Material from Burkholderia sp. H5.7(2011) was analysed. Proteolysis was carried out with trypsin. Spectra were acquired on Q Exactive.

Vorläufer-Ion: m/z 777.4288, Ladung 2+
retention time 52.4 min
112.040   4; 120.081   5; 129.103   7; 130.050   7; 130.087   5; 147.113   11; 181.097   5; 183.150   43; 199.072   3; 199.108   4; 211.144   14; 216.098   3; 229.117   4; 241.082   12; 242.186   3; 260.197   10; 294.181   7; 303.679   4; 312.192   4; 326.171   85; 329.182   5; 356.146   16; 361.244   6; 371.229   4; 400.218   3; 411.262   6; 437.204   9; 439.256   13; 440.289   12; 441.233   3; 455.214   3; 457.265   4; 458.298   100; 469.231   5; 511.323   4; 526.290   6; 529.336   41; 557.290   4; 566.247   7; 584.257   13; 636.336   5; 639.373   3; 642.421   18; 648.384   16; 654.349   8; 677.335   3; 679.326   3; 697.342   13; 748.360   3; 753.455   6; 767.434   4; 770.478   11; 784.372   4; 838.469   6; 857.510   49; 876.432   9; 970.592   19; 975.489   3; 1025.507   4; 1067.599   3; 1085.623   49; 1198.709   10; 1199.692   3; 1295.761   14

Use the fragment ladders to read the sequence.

The neutral mass is 1552.843 Da for the 2+ precursor at m/z 777.4288.

The y series is read from the C-terminus and starts from water plus a proton (19.018):
y1 147.113: +128.095 = K
y2 260.197: +113.084 = L/I
y3 361.244: +101.047 = T
y4 458.298: +97.054 = P
y5 529.336: +71.038 = A
y6 642.421: +113.085 = L/I
y7 770.478: +128.057 = Q
y8 857.510: +87.032 = S
y9 970.592: +113.082 = L/I
y10 1085.623: +115.031 = D
y11 1198.709: +113.086 = L/I
y12 1295.761: +97.052 = P
Beyond the last y ion, up to the whole peptide (MH+): 258.09 = maybe E + E

b series, read from the N-terminus, beginning at a proton (1.007):
b1 130.050: +129.043 = maybe E
b3 356.146: +226.096 = a gap consistent with E + P
b4 469.231: +113.085 = L/I
b5 584.257: +115.026 = D
b6 697.342: +113.085 = L/I
b7 784.372: +87.030 = S

b 130.050 plus y 1295.761 differs from the neutral mass plus two protons by 129.05 = E

The steps fix [129.043]EPLDLSQLAPTLK, where a mass stands for residues that they leave open. Each L may be isoleucine.

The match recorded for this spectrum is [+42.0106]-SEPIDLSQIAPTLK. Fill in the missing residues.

- [+42.0106]-S: calculated 129.043, observed 129.043
Its calculated mass is 1552.835 Da, and the precursor gives 1552.843.

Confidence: 99%
Annotated peaks:
y1+ +K 147.11
y2+ +L 260.20
y3+ +T 361.24
y4+ +P 458.30
y5+ +A 529.34
y6+ +I 642.42
y7+ +Q 770.48
y8+ +S 857.51
y9+ +L 970.59
y10+ +D 1085.62
y11+ +I 1198.71
y12+ +P 1295.76
y12++ 648.38
b1+ +[+42.0106]-S 130.05
b3+ +EP 356.15
b4+ +I 469.23
b5+ +D 584.26
b6+ +L 697.34
b7+ +S 784.37
y1-H2O+ 129.10
y1-NH3+ 130.09
y2-H2O+ 242.19
y4-H2O+ 440.29
y5-H2O+ 511.32
y7-NH3+ 753.46
y12-H2O++ 639.37
b2-H2O+ 241.08
b5-H2O+ 566.25
b6-H2O+ 679.33
a4+ 441.23
int(PT-H2O) 181.10
int(PI-CO) 183.15
int(PT) 199.11
int(PI) 211.14
int(SQ) 216.10
int(ID) 229.12
int(PTL-H2O) 294.18
int(PTL) 312.19
int(PID) 326.17
int(LSQ) 329.18
int(SQIA) 400.22
int(PIDL) 439.26
int(EPID) 455.21
int(PIDLS) 526.29
int(PIDLSQ) 654.35